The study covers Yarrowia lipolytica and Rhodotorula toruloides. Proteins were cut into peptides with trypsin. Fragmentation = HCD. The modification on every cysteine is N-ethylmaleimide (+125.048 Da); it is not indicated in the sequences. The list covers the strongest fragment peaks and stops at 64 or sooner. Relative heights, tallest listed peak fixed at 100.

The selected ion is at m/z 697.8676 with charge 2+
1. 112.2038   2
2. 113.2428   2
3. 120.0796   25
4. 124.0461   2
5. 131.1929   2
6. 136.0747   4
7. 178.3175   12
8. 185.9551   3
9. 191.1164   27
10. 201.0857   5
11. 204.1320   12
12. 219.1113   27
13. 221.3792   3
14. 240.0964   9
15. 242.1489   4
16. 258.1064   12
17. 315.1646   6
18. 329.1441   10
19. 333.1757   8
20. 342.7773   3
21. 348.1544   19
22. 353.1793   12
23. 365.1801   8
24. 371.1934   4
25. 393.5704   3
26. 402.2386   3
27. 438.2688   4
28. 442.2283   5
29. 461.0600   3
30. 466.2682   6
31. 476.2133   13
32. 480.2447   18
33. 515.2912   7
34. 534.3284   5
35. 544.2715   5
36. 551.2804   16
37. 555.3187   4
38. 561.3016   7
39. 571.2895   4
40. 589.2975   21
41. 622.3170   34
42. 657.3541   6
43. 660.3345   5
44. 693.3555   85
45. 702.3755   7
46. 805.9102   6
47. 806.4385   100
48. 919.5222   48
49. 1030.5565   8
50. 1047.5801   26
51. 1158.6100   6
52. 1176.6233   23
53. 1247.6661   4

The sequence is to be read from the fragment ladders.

From precursor m/z 697.8676 and charge 2+, the neutral mass comes to 1393.721 Da.

From the C-terminus, the y series, with water plus one proton (19.018) as its origin:
y2 204.1320: +185.1142 = a gap (could be G + K, in either order)
y3 333.1757: +129.0437 = E
y4 480.2447: +147.0690 = F
y5 551.2804: +71.0357 = A
y6 622.3170: +71.0366 = A
y7 693.3555: +71.0385 = A
y8 806.4385: +113.0830 = L/I
y9 919.5222: +113.0837 = L/I
y10 1047.5801: +128.0579 = Q
y11 1176.6233: +129.0432 = E
y12 1247.6661: +71.0428 = A
From: last y ion; to: whole peptide (MH+); difference: 147.06 = F

b series | from N-terminus | start H+ (1.007):
b2 219.1113: +218.1040 = a gap (could be A + F, in either order)
b3 348.1544: +129.0431 = E
b4 476.2133: +128.0589 = Q
b5 589.2975: +113.0842 = L/I
b6 702.3755: +113.0780 = L/I

These singly charged ions give only part of the sequence: FAEQLLAAAFE(185.1142 Da). Any L could be I.

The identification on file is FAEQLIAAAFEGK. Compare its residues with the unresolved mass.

The gap of 185.1142 is GK, calculated 185.116.
Peptide mass: 1393.724 Da (calculated).

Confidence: 99%
Fragment assignments: y2 204.1320, y3 333.1757, y4 480.2447, y5 551.2804, y6 622.3170, y7 693.3555, y8 806.4385, y9 919.5222, y10 1047.5801, y11 1176.6233, y12 1247.6661, b2 219.1113, b3 348.1544, b4 476.2133, b5 589.2975, b6 702.3755, y3-H2O 315.1646, y10-NH3 1030.5565, y10-H2O++ 515.2912, y11-H2O 1158.6100, b5-H2O 571.2895, a2 191.1164, a5 561.3016, internal-AE 201.0857, internal-EQ-H2O 240.0964, internal-QL 242.1489, internal-EQ 258.1064, internal-AEQ 329.1441, internal-EQL-H2O 353.1793, internal-EQL 371.1934, internal-AEQL 442.2283, immonium F 120.0796